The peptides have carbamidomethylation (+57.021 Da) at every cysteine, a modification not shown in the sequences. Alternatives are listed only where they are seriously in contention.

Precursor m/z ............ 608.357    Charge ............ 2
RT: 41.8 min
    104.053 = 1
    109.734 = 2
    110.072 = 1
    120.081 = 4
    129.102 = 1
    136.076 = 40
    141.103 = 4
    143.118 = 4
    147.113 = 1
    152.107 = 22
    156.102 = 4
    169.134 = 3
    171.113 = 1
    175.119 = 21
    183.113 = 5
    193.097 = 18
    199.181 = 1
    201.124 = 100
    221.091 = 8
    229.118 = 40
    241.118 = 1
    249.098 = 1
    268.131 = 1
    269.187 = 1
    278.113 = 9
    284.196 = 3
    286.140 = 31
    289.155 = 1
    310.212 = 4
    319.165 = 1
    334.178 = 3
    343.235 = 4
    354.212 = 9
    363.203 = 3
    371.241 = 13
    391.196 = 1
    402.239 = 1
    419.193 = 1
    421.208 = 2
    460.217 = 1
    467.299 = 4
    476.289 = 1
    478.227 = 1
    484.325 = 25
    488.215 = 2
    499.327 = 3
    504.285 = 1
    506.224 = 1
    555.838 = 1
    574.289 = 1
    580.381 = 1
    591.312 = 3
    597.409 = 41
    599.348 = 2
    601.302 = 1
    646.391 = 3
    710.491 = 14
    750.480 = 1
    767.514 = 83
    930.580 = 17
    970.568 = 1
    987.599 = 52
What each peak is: 175.12 is y1 +R | 371.24 is y2 +K[Crotonyl] | 484.33 is y3 +L | 597.41 is y4 +L | 710.49 is y5 +L | 767.51 is y6 +G | 930.58 is y7 +Y | 987.60 is y8 +G | 229.12 is b2 +DL | 286.14 is b3 +G | 506.22 is b5 +YG | 354.21 is y2-17 | 467.30 is y3-17 | 580.38 is y4-17 | 970.57 is y8-17 | 268.13 is b3-18 | 488.22 is b5-18 | 601.30 is b6-18 | 201.12 is a2 | 478.23 is a5 | 599.35 is precursor-18^2 | 143.12 is int(LG-28) | 171.11 is int(LG) | 193.10 is int(GY-28) | 221.09 is int(GY) | 278.11 is int(GYG) | 284.20 is int(GLL) | 310.21 is int(LK[Crotonyl]) | 334.18 is int(LGY) | 391.20 is int(LGYG) | 136.08 is Y immonium
Possible identities:
* DLGYGLLLK[Crotonyl]R | 99%
Elemental formula: C57H94N14O15 | Bond coverage: 8 of 9 | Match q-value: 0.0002 | Source protein: Cytochrome bd-I ubiquinol oxidase subunit 1 (cydA, P0ABJ9) | Neutral mass: 1214.699 Da

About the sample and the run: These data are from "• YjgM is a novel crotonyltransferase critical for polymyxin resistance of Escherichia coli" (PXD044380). The biological source of the sample is Escherichia coli. Sample conditions: material: whole-cell protein; genotype: wild type; extract: crotonyl-lysine peptide enrichment. The digesting enzyme was trypsin. Mass spectrometer: Q Exactive. Fragmentation method: HCD.